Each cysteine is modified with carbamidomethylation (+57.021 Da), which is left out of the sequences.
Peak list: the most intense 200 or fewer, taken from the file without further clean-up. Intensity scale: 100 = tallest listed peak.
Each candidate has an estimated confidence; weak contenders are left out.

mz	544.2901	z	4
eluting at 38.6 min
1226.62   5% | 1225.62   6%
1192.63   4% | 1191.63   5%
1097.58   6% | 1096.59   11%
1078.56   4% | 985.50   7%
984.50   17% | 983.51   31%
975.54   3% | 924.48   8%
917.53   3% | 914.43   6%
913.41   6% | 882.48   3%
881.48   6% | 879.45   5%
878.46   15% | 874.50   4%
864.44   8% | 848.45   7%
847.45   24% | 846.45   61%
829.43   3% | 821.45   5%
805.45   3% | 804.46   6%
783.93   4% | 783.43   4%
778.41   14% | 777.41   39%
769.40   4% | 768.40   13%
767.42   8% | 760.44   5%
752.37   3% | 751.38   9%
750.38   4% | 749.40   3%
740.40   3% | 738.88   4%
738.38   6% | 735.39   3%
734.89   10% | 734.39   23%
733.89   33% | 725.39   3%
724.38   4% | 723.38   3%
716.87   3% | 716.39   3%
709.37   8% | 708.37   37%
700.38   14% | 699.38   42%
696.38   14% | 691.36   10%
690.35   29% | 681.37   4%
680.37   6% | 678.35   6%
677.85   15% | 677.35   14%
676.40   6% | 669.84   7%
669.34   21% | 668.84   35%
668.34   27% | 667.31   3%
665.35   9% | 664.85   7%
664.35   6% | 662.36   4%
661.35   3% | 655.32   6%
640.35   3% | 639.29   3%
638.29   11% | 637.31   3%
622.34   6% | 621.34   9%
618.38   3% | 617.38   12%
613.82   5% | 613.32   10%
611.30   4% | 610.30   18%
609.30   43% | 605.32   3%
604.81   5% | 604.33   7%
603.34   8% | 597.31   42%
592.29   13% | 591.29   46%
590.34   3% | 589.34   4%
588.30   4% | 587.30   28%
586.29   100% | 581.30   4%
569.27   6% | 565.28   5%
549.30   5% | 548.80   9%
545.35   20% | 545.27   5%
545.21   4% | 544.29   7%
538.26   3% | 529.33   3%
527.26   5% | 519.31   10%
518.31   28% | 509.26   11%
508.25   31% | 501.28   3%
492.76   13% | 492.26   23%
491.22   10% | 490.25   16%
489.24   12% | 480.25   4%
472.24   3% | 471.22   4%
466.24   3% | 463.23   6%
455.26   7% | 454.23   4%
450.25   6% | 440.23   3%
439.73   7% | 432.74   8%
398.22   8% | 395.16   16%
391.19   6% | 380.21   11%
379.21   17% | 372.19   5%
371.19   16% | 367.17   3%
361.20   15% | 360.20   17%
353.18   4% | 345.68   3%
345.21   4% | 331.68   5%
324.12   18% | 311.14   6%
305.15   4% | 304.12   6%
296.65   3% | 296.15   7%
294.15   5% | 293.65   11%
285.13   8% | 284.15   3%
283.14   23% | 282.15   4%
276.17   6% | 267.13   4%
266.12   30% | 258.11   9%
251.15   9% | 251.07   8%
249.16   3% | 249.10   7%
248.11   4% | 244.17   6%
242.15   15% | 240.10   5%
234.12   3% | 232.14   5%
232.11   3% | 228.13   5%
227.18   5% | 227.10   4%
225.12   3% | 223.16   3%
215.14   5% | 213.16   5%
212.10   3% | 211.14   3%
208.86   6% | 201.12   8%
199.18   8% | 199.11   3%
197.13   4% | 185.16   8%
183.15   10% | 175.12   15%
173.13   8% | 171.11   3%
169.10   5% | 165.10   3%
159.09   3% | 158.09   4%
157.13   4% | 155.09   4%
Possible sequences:
- HQLETVIQELHFLPEQGR, 99%
PTMs: none; Chemical formula: C97H152N28O29; Error: +1.5 ppm; Share of listed intensity explained: 63%; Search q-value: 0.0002; Measured neutral mass: 2173.131 Da; Stretches of unproven order: H1-Q2
Marked peaks: y5 (586.29) | y7 (846.45) | b5-H2O (591.29) | b5 (609.30) | y6 (699.38) | b6 (708.37) | y11-NH3^2 (668.84) | y12^2 (733.89) | y8 (983.51) | b4 (508.25) | b2 (266.12) | b6-H2O (690.35) | y5 13C (587.30) | y11-H2O^2 (668.34) | y7 13C (847.45) | y8^2 (492.26) | y12^2 13C (734.39) | y11-NH3^2 13C (669.34) | b5 13C (610.30) | y8 13C (984.50) | y3 (360.20) | b3 (379.21) | int(QLE) (371.19) | y1 (175.12) | int(QL) (242.15) | y11^2 13C (677.85) | y11^2 (677.35) | y6 13C (700.38) | b5-H2O 13C (592.29) | y8^2 13C (492.76) | y4 (489.24) | y5^2 (293.65) | b4 13C (509.26) | y9 (1096.59) | b6-H2O 13C (691.36) | y12^2 13C2 (734.89) | b4-NH3 (491.22) | int(LP-CO) (183.15) | y10^2 (613.32) | int(LH) (251.15) | y9^2 (548.80) | b11^2 13C (665.35) | int(QE) (258.11) | int(VI-CO) (185.16) | b6 13C (709.37) | int(LHF) (398.22) | int(TV-CO) (173.13) | int(TV) (201.12) | y5-NH3^2 (285.13) | b2-NH3 (249.10) | b5-H2O^2 (296.15) | prec^4 (544.29) | b11^2 (664.85) | y7 13C2 (848.45) | y11-NH3^2 13C2 (669.84) | y8 13C2 (985.50) | y9 13C (1097.58) | y11^2 13C2 (678.35) | b12^2 (738.38) | y5-NH3 (569.27) | y10 (1225.62) | y2 (232.14) | b10 (1191.63) | int(VI) (213.16) | y10 13C (1226.62) | y9^2 13C (549.30) | b7 (821.45) | y5^2 13C (294.15) | int(QLE) 13C (372.19) | int(ELHF) (527.26) | int(QE-H2O) (240.10) | y10^2 13C (613.82) | y13^2 (783.43) | b5 13C2 (611.30) | a5 (581.30) | b2 13C (267.13) | y13^2 13C (783.93) | int(PE) (227.10) | b5^2 (305.15) | b10 13C (1192.63) | b9 (1078.56) | b12^2 13C (738.88) | y5 13C2 (588.30) | int(QLE-H2O) (353.18) | b2-H2O (248.11) | y1-NH3 (158.09) | a4 (480.25) | y7-NH3 (829.43) | int(QLET) (472.24) | int(LH-CO) (223.16) | int(LP) (211.14) | y12^2 13C3 (735.39) | prec^3 (725.39) | int(PE-CO) (199.11) | b6-H2O^2 (345.68) | b5-H2O^2 13C (296.65)

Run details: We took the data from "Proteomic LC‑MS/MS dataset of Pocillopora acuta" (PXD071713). This one is from Pocillopora acuta. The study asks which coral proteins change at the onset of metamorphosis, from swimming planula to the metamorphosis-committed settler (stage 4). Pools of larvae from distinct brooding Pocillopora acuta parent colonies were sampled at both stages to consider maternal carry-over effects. Sample conditions: material: whole larvae (pool of 10); time: stage 4 settler. Proteins were digested with trypsin. Instrument: Q Exactive HF (fragmentation by HCD).